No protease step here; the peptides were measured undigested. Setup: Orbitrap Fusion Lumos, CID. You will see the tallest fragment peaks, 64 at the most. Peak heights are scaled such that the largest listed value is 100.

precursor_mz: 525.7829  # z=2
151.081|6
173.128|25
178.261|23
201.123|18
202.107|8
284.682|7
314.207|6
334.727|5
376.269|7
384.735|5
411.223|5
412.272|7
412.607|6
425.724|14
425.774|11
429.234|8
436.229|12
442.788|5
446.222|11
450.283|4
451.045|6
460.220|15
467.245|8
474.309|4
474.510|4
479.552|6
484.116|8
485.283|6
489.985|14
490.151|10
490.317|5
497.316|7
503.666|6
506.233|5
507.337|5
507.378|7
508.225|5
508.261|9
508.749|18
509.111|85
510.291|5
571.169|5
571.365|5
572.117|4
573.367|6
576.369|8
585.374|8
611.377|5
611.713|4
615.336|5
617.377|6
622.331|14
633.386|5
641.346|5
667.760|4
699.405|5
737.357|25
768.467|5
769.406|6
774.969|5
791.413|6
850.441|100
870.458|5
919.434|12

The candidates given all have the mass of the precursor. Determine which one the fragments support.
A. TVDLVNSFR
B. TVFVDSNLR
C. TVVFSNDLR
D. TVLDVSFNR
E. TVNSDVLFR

D, sequence TVLDVSFNR. Ion types: b and y; matched: 5 for A, 3 for B, 3 for C, 9 for D and 3 for E.

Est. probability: 99%
Explained peaks:
- 850.441: y7
- 173.128: a2
- 737.357: y6
- 201.123: b2
- 622.331: y5
- 425.724: y7^2+
- 436.229: y3
- 429.234: b4
- 314.207: b3
- 506.233: y4-NH3
- 411.223: b4-H2O
- 510.291: b5-H2O
- 615.336: b6